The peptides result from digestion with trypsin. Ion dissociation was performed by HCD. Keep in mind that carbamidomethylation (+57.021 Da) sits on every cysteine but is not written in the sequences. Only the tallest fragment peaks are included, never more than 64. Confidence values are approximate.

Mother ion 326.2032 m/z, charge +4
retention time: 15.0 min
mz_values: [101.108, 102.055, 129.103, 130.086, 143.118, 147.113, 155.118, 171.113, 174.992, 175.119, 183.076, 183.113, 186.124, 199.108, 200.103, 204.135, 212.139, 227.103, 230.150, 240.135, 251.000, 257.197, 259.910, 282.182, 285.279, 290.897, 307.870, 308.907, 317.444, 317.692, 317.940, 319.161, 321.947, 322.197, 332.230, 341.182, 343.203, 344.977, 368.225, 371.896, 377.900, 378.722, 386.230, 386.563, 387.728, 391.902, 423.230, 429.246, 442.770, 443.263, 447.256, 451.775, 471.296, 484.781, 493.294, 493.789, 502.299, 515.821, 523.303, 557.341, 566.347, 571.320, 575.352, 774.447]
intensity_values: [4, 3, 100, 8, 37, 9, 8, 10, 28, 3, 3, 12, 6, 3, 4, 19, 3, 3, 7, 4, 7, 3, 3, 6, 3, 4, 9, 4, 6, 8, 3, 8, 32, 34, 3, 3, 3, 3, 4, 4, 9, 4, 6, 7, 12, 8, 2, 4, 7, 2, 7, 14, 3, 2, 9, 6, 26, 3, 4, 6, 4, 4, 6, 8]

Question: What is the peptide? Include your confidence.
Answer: KAVTKAQKKDGK, 99%

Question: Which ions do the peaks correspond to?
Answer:
101.108,a1
129.103,y1-H2O
130.086,y1-NH3
147.113,y1
183.113,b2-NH3
186.124,y2-H2O
204.135,y2
282.182,b3-NH3
319.161,y3
321.947,parent-NH3⁴⁺
322.197,parent-NH3⁴⁺ M+1
343.203,y6-H2O²⁺
368.225,y10³⁺
378.722,y7-H2O²⁺
387.728,y7²⁺
391.902,y11³⁺
429.246,y4-H2O
442.770,y8-H2O²⁺
443.263,y8-NH3²⁺
447.256,y4
451.775,y8²⁺
493.294,y9-H2O²⁺
493.789,y9-NH3²⁺
502.299,y9²⁺
557.341,y5-H2O
575.352,y5
774.447,y7